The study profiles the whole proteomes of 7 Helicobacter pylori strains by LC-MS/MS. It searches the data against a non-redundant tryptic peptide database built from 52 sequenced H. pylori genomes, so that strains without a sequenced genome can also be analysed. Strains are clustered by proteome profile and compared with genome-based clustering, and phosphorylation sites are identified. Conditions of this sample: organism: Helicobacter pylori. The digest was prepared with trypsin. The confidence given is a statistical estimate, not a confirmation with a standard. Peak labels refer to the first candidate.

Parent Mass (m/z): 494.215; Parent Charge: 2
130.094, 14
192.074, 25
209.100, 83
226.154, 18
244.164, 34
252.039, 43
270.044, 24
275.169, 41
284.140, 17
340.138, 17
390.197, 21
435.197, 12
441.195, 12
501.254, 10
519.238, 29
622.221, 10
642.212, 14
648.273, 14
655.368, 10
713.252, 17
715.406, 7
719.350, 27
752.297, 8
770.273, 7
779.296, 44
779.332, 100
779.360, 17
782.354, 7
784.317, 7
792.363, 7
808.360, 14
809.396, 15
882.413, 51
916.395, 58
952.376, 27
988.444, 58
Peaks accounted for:
209.100	b(2)
275.169	y(3)
340.138	b(3)
390.197	y(4)
519.238	y(5)
648.273	y(6)
713.252	b(6)
779.332	y(7)
916.395	y(8)
Suggested sequence: AHMEEDAGK (0.90)
Chemical formula: C39H62N12O16S; Theoretical neutral mass: 986.4127 Da; Explained intensity: 41%; Bond coverage: 6 of 8; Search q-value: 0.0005; From protein: Aspartyl/glutamyl-tRNA(Asn/Gln) amidotransferase subunit B (gatB, O25372); Species: Helicobacter pylori; Order not fixed by the main ion series: A7-K9